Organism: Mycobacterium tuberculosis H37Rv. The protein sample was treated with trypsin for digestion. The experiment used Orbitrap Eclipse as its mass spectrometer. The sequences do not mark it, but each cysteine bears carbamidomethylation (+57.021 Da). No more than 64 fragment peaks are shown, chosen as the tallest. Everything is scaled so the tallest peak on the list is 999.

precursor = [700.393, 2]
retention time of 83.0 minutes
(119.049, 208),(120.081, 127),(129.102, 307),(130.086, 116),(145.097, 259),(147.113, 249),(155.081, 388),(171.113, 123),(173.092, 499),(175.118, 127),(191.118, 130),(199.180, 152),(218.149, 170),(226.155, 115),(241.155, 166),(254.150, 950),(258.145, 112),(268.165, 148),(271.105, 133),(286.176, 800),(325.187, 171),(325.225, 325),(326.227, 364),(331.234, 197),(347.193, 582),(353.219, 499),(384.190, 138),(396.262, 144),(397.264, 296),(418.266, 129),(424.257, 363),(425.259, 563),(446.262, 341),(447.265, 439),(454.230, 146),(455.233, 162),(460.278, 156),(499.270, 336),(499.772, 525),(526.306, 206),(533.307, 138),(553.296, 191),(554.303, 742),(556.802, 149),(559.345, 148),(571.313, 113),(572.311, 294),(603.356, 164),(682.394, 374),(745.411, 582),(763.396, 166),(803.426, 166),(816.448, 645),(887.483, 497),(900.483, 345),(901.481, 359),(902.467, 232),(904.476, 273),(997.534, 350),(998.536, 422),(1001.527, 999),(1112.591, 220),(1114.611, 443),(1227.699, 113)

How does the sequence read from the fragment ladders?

The precursor sits at m/z 700.393 with charge 2+, so the neutral mass is 1398.771 Da.

Start at 19.018 (water plus a proton) and follow the y series from the C-terminus:
y1 147.113: +128.095 = K
y2 218.149: +71.036 = A
y3 331.234: +113.085 = L/I
y4 460.278: +129.044 = E
y5 559.345: +99.067 = V
y? 745.411: +186.066 = a gap, perhaps W, or A + D, or E + G
y? 816.448: +71.037 = A
y? 887.483: +71.035 = A
y? 1001.527: +114.044 = N
y? 1114.611: +113.084 = L/I
y? 1227.699: +113.088 = L/I
What is left from the last y ion to MH+: 172.08 = a gap, perhaps A + T

b ladder as read from the N-terminus, with a proton (1.007) as the base:
b2 173.092: +172.085 = a gap, perhaps A + T
b3 286.176: +113.084 = L/I

The steps fix (172.085 Da)LLNAA(186.066 Da)VELAK, where a mass stands for residues that they leave open. Each L may be isoleucine.

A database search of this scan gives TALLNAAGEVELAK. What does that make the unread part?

TA accounts for the 172.085 gap (calc. 172.085).
GE accounts for the 186.066 gap (calc. 186.064).
Whole peptide: calculated 1398.772 Da, measured 1398.771.

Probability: 99%
Marked peaks:
ion	m/z
y(1)-H2O	129.102
y(1)-NH3	130.086
a(2)	145.097
y(1)	147.113
b(2)-H2O	155.081
b(2)	173.092
y(2)	218.149
b(3)-H2O	268.165
b(3)	286.176
y(3)	331.234
y(4)	460.278
y(5)	559.345
y(7)	745.411
y(8)	816.448
y(9)	887.483
y(10)	1001.527
y(11)	1114.611
y(12)	1227.699